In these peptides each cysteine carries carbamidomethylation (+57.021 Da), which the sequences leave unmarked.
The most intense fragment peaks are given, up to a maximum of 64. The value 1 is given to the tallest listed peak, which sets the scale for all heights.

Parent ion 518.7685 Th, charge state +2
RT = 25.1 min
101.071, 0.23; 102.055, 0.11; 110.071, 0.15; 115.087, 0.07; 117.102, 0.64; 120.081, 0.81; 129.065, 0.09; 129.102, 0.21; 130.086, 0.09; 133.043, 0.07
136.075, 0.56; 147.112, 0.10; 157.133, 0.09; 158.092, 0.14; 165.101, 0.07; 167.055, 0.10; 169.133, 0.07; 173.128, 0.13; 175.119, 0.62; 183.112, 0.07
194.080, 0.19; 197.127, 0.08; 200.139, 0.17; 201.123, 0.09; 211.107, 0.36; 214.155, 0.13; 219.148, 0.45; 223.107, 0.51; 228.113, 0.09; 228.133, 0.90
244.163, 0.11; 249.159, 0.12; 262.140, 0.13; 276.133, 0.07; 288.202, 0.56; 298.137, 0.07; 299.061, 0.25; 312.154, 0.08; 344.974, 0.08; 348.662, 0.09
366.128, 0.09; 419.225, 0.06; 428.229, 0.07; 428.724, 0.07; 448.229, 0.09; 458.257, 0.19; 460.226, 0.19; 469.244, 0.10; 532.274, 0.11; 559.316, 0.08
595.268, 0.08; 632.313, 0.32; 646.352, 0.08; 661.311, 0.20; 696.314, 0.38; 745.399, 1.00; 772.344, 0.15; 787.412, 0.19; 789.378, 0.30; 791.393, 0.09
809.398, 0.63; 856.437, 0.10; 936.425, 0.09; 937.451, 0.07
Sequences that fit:
#1 VQLTM[+15.9949]CLR	firm, 99%
Mods: oxidation on M5
Elemental formula: C42H77N13O13S2
Theoretical neutral mass: 1035.5205 Da
Matched intensity: 44%
Bond coverage: 7 of 7
Measured neutral mass: 1035.522 Da
Peak assignments:
101.071, 0.23 <imm(Q)>; 102.055, 0.11 <unassigned>; 110.071, 0.15 <unassigned>; 115.087, 0.07 <unassigned>; 117.102, 0.64 <unassigned>; 120.081, 0.81 <unassigned>; 129.065, 0.09 <unassigned>; 129.102, 0.21 <unassigned>; 130.086, 0.09 <unassigned>; 133.043, 0.07 <imm(C(cam))>
136.075, 0.56 <unassigned>; 147.112, 0.10 <unassigned>; 157.133, 0.09 <unassigned>; 158.092, 0.14 <y1-NH3>; 165.101, 0.07 <unassigned>; 167.055, 0.10 <unassigned>; 169.133, 0.07 <unassigned>; 173.128, 0.13 <unassigned>; 175.119, 0.62 <y1>; 183.112, 0.07 <unassigned>
194.080, 0.19 <unassigned>; 197.127, 0.08 <unassigned>; 200.139, 0.17 <a2>; 201.123, 0.09 <unassigned>; 211.107, 0.36 <b2-NH3>; 214.155, 0.13 <unassigned>; 219.148, 0.45 <unassigned>; 223.107, 0.51 <unassigned>; 228.113, 0.09 <unassigned>; 228.133, 0.90 <b2>
244.163, 0.11 <unassigned>; 249.159, 0.12 <unassigned>; 262.140, 0.13 <unassigned>; 276.133, 0.07 <unassigned>; 288.202, 0.56 <y2>; 298.137, 0.07 <y4^2>; 299.061, 0.25 <unassigned>; 312.154, 0.08 <unassigned>; 344.974, 0.08 <unassigned>; 348.662, 0.09 <y5^2>
366.128, 0.09 <unassigned>; 419.225, 0.06 <unassigned>; 428.229, 0.07 <unassigned>; 428.724, 0.07 <unassigned>; 448.229, 0.09 <y3>; 458.257, 0.19 <unassigned>; 460.226, 0.19 <y7-H2O^2>; 469.244, 0.10 <unassigned>; 532.274, 0.11 <unassigned>; 559.316, 0.08 <unassigned>
595.268, 0.08 <y4>; 632.313, 0.32 <y5-CH4SO>; 646.352, 0.08 <unassigned>; 661.311, 0.20 <unassigned>; 696.314, 0.38 <y5>; 745.399, 1.00 <y6-CH4SO>; 772.344, 0.15 <unassigned>; 787.412, 0.19 <unassigned>; 789.378, 0.30 <unassigned>; 791.393, 0.09 <y6-H2O>
809.398, 0.63 <y6>; 856.437, 0.10 <unassigned>; 936.425, 0.09 <unassigned>; 937.451, 0.07 <y7>

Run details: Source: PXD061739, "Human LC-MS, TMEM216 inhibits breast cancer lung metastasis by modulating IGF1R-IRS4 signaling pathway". The sample comes from Homo sapiens. Digestion of the proteins employed trypsin. Tandem mass spectra were obtained on Q Exactive by means of HCD fragmentation.